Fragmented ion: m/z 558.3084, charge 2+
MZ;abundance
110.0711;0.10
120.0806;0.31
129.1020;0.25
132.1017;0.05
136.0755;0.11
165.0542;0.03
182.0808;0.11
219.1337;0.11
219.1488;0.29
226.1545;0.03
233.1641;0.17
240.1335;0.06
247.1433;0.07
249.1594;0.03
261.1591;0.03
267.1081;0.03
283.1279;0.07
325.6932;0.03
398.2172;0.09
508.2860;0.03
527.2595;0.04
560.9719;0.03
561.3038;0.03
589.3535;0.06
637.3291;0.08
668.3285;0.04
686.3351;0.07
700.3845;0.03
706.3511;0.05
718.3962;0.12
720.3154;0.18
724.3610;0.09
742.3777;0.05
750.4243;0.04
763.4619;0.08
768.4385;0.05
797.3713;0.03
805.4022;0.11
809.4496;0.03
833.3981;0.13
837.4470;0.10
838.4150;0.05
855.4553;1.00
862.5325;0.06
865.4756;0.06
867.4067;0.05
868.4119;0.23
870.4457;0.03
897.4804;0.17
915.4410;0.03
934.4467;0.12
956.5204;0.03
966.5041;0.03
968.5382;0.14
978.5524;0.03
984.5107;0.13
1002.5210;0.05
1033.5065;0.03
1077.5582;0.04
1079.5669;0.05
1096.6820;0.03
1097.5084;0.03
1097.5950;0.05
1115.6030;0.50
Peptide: FLHEKLESL (confident)
Molecular formula: C52H82N12O15 | Calculated monoisotopic mass: 1114.6023 Da | Precursor error: -0.0 ppm | Matched intensity: 53% | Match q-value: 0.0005 | From protein: Ras GTPase-activating protein 1 (RASA1, P20936)
Assignments: 132.1017 [y1]; 219.1337 [y2]; 589.3535 [y5]; 718.3962 [y6]; 855.4553 [y7]; 968.5382 [y8]; 261.1591 [b2]; 398.2172 [b3]; 527.2595 [b4]; 768.4385 [b6]; 897.4804 [b7]; 984.5107 [b8]; 700.3845 [y6-H2O]; 837.4470 [y7-H2O]; 750.4243 [b6-H2O]; 966.5041 [b8-H2O]; 233.1641 [a2]; 956.5204 [a8]; 1115.6030 [precursor]; 267.1081 [int(HE)]; 508.2860 [int(LHEK)]; 110.0711 [Imm-H]; 120.0806 [Imm-F]

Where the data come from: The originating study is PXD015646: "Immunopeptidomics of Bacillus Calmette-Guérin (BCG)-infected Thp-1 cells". Recorded for this sample: organism: Homo sapiens infected with Mycobacterium bovis BCG; strain: THP-1; material: macrophage-like cells (PMA-differentiated); treatment: infection with BCG-GFP; extract: HLA class I-bound peptides (W6/32 immunoprecipitation); fraction: pooled even HPLC fractions. Peptides analyzed as is, no protease digest. Instrument used: Orbitrap Fusion Lumos.